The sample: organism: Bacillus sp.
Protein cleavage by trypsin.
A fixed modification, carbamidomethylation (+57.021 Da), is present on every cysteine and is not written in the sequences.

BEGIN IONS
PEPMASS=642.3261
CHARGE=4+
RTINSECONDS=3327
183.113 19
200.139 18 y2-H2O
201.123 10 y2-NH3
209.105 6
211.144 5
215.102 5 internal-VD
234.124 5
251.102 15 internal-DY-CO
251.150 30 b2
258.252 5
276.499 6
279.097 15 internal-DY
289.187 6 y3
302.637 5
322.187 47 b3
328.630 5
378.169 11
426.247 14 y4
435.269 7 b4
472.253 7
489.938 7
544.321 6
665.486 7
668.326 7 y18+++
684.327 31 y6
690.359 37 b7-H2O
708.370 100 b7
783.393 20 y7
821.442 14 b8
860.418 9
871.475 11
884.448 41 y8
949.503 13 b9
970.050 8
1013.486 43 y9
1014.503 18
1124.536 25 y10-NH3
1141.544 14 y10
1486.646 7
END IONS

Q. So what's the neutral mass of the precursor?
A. 2565.275 Da, from (m/z − 1.00728) × 4.

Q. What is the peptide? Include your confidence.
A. LHALESGIQVDYVQETVEEHAAK
Assignment confidence: 0.99

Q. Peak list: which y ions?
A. y3, y4, y6, y7, y8, y9, y10 and y18.

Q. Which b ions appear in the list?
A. b2, b3, b4, b7, b8 and b9.

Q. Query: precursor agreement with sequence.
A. Taking 642.3251 as the calculated m/z, the error equals +1.6 ppm.

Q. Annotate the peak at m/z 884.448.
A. The peak at m/z 884.448 is the ion y8, which here means the last 8 residues (TVEEHAAK), charge 1+.